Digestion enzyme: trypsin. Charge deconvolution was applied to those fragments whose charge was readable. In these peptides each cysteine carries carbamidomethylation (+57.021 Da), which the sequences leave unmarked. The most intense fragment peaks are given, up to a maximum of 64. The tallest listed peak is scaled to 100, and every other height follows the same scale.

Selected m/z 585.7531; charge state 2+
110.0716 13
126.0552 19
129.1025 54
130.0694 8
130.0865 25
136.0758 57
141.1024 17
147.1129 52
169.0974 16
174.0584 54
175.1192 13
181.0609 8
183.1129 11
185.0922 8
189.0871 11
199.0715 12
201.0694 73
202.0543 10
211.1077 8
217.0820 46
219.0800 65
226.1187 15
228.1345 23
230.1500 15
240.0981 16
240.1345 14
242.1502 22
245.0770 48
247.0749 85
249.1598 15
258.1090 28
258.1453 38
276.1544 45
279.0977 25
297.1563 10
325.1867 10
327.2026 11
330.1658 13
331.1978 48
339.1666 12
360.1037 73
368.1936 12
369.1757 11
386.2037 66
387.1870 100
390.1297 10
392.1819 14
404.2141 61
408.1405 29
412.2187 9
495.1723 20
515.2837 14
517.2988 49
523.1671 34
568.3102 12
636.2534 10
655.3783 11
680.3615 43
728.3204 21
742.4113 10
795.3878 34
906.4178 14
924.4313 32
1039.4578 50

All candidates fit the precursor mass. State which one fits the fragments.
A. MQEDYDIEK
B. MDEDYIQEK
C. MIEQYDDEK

(B)
The b and y ion matches total 3 for A, 9 for B and 3 for C.

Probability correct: 99%
Labelled peaks: y1 (147.1129), y2 (276.1544), y3 (404.2141), y4 (517.2988), y5 (680.3615), y6 (795.3878), y7 (924.4313), y8 (1039.4578), b2 (247.0749), y1-H2O (129.1025), y1-NH3 (130.0865), y2-H2O (258.1453), y3-H2O (386.2037), y3-NH3 (387.1870), y7-H2O (906.4178), a2 (219.0800), int DE-CO (217.0820), int QE-H2O (240.0981), int IQ (242.1502), int DE (245.0770), int QE (258.1090), int DY (279.0977), int DED (360.1037), int EDY-H2O (390.1297), int DYI (392.1819), int EDY (408.1405), int DEDY (523.1671), Imm-Y (136.0758)